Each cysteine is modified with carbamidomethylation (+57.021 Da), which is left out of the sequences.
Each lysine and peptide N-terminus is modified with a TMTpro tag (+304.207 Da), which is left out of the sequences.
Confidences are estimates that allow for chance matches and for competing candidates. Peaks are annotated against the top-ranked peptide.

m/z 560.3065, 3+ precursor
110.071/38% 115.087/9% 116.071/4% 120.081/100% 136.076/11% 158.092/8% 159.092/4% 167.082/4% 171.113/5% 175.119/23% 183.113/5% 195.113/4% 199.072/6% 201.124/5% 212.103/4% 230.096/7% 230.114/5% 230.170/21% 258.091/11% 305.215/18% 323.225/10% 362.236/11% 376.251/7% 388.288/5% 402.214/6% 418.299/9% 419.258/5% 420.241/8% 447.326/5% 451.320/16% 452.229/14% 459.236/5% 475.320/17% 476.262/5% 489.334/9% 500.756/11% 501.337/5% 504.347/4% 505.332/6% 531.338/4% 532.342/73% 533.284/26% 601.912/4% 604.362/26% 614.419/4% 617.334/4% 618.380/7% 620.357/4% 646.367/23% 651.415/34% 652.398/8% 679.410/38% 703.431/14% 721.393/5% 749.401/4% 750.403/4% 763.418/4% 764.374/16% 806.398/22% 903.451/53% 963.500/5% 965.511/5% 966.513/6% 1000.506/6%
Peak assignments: 175.119 y1+, 476.262 y4+, 533.284 y5+, 646.367 y6+, 806.398 y7+, 903.451 y8+, 452.229 y8++, 1000.506 y9+, 500.756 y9++, 362.236 b1+, 475.320 b2+, 532.342 b3+, 679.410 b4+, 158.092 y1-NH3+, 402.214 y3-NH3+, 459.236 y4-NH3+, 447.326 a2+, 504.347 a3+, 651.415 a4+, 171.113 internal-LG, 195.113 internal-PP, 212.103 internal-GGP, 230.096 internal-PC-CO, 258.091 internal-PC, 120.081 immonium F, 305.215 cleaved tag
Top candidate: GLGFPPCLGGPFR, 0.99
Formula: C72[13C]7H120N18[15N]2O18S
Calculated mass: 1677.8986 Da
Mass error: -0.5 ppm
Intensity explained: 63%
Bond coverage: 10 of 12
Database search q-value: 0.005
Species: Homo sapiens
Cleavage: one end was not made by the enzyme
Residues the ladder does not order: G10-F12

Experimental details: Source organism: Homo sapiens. Digestion of the proteins employed trypsin. Mass spectrometer Orbitrap Exploris 480, fragmentation HCD.